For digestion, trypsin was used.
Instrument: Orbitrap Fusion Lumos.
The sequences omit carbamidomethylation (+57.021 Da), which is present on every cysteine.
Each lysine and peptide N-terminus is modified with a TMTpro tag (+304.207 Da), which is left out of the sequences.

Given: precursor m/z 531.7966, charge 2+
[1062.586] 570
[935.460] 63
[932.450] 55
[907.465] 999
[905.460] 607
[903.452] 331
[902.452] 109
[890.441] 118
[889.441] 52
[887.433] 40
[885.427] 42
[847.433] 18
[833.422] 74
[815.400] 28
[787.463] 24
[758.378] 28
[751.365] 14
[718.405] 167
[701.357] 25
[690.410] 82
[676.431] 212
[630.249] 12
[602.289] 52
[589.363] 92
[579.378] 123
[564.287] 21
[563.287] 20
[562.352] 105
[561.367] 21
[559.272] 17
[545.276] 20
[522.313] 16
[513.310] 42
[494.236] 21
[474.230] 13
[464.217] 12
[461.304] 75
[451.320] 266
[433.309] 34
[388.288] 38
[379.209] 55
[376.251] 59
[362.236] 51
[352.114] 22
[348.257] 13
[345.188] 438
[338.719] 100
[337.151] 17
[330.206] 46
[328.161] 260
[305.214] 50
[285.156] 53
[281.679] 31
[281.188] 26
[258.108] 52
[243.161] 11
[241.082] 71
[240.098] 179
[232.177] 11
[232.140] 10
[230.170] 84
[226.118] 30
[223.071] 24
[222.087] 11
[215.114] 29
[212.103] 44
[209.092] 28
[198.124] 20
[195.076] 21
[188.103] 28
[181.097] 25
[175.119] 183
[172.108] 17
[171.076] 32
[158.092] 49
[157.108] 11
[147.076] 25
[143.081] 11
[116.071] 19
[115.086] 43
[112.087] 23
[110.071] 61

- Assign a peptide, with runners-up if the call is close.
  GVAGEP[+15.9949]GR (highly likely)

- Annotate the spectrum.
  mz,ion
1062.586,precursor
345.188,y3
328.161,y3-NH3
175.119,y1
240.098,internal AGE-H2O
718.405,b5
589.363,b4
690.410,a5
461.304,b2
258.108,internal AGE
602.289,y6
362.236,b1
305.214,whole tag
158.092,y1-NH3
433.309,a2
215.114,y2-NH3
701.357,y7
112.087,immonium R-NH3
561.367,a4
474.230,y4
157.108,y1-H2O
232.140,y2

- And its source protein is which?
  Collagen alpha-1(III) chain (Col3a1, P08121), residues 518 to 525.

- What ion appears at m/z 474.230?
  m/z 474.230 is due to y4, that is, the last 4 residues (EPGR), charge 1+.

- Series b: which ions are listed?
  b1, b2, b4 and b5.